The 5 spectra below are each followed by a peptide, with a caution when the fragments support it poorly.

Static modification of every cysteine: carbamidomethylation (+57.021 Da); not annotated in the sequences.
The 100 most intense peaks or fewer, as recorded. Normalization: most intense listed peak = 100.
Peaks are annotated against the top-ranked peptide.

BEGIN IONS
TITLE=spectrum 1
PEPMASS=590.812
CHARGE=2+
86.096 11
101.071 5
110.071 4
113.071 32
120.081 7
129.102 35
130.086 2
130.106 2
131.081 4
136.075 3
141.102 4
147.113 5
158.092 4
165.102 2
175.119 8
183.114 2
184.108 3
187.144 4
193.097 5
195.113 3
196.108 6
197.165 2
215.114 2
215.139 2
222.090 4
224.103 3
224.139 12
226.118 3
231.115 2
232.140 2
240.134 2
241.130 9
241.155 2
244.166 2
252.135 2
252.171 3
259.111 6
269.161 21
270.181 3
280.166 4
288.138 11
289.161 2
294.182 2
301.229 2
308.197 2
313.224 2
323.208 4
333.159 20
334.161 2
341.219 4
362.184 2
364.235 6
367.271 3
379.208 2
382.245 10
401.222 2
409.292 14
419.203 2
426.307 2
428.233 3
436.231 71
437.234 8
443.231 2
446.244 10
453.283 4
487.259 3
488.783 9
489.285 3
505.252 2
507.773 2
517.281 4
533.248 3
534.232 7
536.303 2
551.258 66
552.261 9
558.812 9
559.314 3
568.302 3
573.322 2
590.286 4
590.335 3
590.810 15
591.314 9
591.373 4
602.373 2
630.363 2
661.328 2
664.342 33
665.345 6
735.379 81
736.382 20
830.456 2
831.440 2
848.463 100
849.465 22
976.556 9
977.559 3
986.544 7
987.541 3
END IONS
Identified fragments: no ion series assigned
Best hit: unknown

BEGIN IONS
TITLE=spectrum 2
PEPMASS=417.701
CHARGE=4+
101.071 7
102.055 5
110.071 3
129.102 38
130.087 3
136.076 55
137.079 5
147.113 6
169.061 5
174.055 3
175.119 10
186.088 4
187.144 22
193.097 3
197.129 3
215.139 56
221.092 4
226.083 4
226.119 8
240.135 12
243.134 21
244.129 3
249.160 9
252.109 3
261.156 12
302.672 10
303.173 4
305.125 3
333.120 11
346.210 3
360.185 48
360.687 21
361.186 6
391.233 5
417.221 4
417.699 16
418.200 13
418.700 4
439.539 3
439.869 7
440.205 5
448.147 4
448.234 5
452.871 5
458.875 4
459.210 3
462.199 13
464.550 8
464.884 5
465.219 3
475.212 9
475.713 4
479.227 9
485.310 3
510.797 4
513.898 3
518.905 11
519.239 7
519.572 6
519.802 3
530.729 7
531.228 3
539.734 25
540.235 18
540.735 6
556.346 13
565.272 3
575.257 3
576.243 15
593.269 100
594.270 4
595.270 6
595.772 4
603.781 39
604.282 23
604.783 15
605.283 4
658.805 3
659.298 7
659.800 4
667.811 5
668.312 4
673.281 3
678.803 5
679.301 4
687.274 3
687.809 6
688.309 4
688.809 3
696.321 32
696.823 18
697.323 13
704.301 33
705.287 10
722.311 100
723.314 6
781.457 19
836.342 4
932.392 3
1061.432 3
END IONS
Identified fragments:
mz,ion
136.076,Y immonium
603.781,y9++
696.321,y11++
539.734,y8++
604.282,y9++ 13C
540.235,y8++ 13C
696.823,y11++ 13C
417.699,prec++++
604.783,y9++ 13C2
697.323,y11++ 13C2
518.905,y12+++
175.119,y1
302.672,y4++
249.160,a2
464.550,y11+++
530.729,y8-H2O++
101.071,Q immonium
519.239,y12+++ 13C
659.298,y10-NH3++
540.735,y8++ 13C2
595.270,y9-NH3++
519.572,y12+++ 13C2
687.809,y11-NH3++
667.811,y10++
448.234,y3
102.055,E immonium
464.884,y11+++ 13C
137.079,Y immonium 13C
659.800,y10-NH3++ 13C
595.772,y9-NH3++ 13C
303.173,y4++ 13C
688.309,y11-NH3++ 13C
605.283,y9++ 13C3
668.312,y10++ 13C
465.219,y11+++ 13C2
688.809,y11-NH3++ 13C2
658.805,y10-H2O++
1061.432,y8-NH3
531.228,y8-H2O++ 13C
Best hit: IYGQKEDDDRCIR 99%

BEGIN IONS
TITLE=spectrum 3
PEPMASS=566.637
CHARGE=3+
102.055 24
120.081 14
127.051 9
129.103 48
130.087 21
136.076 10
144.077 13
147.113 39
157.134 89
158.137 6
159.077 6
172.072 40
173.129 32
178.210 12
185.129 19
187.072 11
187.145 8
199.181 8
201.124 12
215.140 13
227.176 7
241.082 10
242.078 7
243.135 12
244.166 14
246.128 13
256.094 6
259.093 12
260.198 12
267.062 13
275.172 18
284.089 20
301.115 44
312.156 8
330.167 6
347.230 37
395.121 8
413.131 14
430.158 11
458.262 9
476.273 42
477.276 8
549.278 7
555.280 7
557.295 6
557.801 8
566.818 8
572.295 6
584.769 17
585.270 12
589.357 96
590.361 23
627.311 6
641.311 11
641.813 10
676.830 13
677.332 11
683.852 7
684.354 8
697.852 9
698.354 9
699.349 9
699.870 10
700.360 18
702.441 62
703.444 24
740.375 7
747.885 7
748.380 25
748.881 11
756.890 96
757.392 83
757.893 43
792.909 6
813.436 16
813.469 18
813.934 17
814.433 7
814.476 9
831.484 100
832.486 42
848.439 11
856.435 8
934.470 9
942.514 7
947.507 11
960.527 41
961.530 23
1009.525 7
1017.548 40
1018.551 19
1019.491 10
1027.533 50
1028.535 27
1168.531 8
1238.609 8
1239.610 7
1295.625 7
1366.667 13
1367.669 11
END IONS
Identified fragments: no ion series assigned
Best hit: unassigned

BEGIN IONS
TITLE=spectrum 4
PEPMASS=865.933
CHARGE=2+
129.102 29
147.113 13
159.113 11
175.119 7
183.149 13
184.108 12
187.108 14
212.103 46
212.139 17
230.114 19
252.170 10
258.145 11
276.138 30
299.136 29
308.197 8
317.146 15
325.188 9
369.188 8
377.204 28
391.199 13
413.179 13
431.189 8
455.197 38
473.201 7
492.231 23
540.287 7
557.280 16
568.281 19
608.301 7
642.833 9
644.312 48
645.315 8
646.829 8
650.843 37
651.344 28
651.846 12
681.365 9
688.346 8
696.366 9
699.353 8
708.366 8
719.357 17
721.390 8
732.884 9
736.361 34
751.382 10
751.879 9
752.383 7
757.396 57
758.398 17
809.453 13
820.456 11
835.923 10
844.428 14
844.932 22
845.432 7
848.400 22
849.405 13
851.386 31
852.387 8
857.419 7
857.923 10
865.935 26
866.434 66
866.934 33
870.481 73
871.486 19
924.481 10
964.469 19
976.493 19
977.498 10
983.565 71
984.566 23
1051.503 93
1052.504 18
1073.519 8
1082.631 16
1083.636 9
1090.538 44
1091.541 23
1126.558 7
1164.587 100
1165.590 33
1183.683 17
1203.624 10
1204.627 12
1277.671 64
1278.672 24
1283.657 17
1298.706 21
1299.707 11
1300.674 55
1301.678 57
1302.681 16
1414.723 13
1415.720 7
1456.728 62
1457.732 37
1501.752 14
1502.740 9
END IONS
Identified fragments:
mz,ion
1301.678,y11 13C
1300.674,y11
1090.538,y9
650.843,y11++
736.361,b7-H2O
129.102,y1-H2O
299.136,int SNP
651.344,y11++ 13C
377.204,y3
1091.541,y9 13C
492.231,y4
848.400,y7
976.493,y8
1283.657,y11-NH3
719.357,y6
1302.681,y11 13C2
1501.752,y13
147.113,y1
1414.723,y12
849.405,y7 13C
1204.627,y10 13C
651.846,y11++ 13C2
258.145,y2-H2O
1203.624,y10
751.382,y13++
977.498,y8 13C
1502.740,y13 13C
696.366,int PINKEN
325.188,int NPI
751.879,y13++ 13C
1073.519,y9-NH3
699.353,y12-NH3++
1415.720,y12 13C
752.383,y13++ 13C2
Best hit: [+42.0106]-SVSNPINKENIDTEK picked at isotope +1 99%

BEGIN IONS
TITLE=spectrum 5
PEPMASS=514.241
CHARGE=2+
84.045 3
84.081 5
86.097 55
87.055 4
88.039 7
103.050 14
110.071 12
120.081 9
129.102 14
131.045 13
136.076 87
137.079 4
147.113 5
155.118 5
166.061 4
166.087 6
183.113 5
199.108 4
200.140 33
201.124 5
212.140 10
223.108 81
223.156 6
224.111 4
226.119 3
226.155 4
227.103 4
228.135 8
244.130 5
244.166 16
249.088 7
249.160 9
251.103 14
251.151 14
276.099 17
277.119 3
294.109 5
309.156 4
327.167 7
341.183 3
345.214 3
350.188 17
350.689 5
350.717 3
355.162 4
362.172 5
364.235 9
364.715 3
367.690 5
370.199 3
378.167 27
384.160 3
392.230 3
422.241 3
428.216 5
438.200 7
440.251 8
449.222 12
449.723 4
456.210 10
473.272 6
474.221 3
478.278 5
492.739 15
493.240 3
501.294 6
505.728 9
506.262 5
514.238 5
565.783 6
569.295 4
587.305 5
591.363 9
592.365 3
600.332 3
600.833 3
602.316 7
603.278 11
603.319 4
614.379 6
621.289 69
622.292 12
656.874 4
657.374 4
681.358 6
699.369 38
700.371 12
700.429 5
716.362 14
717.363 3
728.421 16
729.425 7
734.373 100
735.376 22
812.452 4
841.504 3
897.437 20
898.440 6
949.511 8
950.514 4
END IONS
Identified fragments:
mz,ion
734.373,y6
136.076,Y immonium
621.289,y5
86.097,L/I immonium
735.376,y6 13C
897.437,y7
129.102,y1-H2O
449.222,y7++
622.292,y5 13C
898.440,y7 13C
84.081,K-NH3 immonium
147.113,y1
506.262,y4
244.130,y2-H2O
367.690,y6++
449.723,y7++ 13C
137.079,Y immonium 13C
Best hit: [+42.0106]-SYLN[+0.9840]MLN[+0.9840]K picked at isotope +1 90%

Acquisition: The material is from Borreliella burgdorferi. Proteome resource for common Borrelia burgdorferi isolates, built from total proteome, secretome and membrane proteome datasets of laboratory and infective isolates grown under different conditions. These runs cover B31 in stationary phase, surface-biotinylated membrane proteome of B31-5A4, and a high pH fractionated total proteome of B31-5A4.